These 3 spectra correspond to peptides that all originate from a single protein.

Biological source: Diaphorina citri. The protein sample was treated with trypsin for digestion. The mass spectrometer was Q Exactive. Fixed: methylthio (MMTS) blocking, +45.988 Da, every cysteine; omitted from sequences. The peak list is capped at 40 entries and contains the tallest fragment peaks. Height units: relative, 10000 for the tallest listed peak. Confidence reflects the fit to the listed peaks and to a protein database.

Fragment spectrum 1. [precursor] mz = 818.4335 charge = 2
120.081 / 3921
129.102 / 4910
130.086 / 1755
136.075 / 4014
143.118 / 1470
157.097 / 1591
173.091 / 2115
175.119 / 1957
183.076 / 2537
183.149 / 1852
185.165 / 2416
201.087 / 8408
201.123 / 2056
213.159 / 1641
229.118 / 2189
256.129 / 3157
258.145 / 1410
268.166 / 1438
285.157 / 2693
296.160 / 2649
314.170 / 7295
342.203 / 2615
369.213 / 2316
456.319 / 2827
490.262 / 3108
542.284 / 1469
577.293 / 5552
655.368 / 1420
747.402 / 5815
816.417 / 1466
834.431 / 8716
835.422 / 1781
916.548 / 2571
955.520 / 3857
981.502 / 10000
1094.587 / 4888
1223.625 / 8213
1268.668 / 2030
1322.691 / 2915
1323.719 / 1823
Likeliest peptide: EALVELFSGLSSQQK
Confidence: confident, 99%
Matched peaks: imm. F = 120.081 | y1-H2O = 129.102 | y1-NH3 = 130.086 | a2 = 173.091 | b2-H2O = 183.076 | internal-LV-CO = 185.165 | b2 = 201.087 | internal-LS = 201.123 | internal-LV = 213.159 | internal-VE = 229.118 | y2-NH3 = 258.145 | b3-H2O = 296.160 | b3 = 314.170 | internal-LVE = 342.203 | y4 = 490.262 | b5 = 542.284 | y5 = 577.293 | b6 = 655.368 | y7 = 747.402 | y8-H2O = 816.417 | y8 = 834.431 | y9 = 981.502 | y10 = 1094.587 | y11 = 1223.625 | y12 = 1322.691

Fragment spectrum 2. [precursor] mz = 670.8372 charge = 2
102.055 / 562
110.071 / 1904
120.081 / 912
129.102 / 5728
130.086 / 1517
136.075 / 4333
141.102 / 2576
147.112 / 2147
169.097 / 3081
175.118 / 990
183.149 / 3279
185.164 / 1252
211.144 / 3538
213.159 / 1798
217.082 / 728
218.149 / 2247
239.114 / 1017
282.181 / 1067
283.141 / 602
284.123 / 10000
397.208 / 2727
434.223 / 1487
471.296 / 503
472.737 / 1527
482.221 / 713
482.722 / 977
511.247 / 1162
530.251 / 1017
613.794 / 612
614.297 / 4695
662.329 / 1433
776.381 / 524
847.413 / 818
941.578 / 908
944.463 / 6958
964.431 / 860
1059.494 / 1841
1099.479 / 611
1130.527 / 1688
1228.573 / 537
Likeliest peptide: LPADPANLDSEAK
Confidence: confident, 99%
Matched peaks: imm. E = 102.055 | y1-H2O = 129.102 | y1-NH3 = 130.086 | internal-PA-CO = 141.102 | y1 = 147.112 | internal-PA = 169.097 | a2 = 183.149 | b2 = 211.144 | internal-SE = 217.082 | y2 = 218.149 | b3 = 282.181 | internal-PAN = 283.141 | internal-PAD = 284.123 | b4 = 397.208 | y4 = 434.223 | y9^2+ = 472.737 | internal-PANLD = 511.247 | y10^2+ = 530.251 | y12^2+ = 614.297 | y6 = 662.329 | y7 = 776.381 | y8 = 847.413 | y9 = 944.463 | y10 = 1059.494 | y11 = 1130.527

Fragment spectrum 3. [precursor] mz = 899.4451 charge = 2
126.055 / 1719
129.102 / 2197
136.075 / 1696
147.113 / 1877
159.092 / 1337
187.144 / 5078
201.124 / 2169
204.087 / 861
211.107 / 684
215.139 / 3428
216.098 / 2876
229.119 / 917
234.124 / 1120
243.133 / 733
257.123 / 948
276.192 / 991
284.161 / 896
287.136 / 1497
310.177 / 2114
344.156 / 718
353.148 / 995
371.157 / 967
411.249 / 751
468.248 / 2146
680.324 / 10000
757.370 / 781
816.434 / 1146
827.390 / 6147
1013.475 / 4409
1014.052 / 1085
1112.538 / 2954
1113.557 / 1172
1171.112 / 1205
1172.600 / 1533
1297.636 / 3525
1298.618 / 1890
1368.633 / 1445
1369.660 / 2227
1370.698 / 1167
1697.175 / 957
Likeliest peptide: TLSQAGQVWFPDSAYK
Confidence: confident, 99%
Matched peaks: y1-H2O = 129.102 | imm. Y = 136.075 | y1 = 147.113 | imm. W = 159.092 | a2 = 187.144 | internal-LS = 201.124 | b2 = 215.139 | internal-SQ = 216.098 | internal-QAG = 257.123 | b3-H2O = 284.161 | internal-SQA = 287.136 | y2 = 310.177 | internal-SQAG = 344.156 | internal-PDSA = 371.157 | y4 = 468.248 | y6 = 680.324 | y7 = 827.390 | y8 = 1013.475 | y9 = 1112.538 | y11 = 1297.636 | y12 = 1368.633

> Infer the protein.
LOW QUALITY PROTEIN: acetyl-CoA carboxylase 1-like (LOC103507248, A0A3Q0INZ3).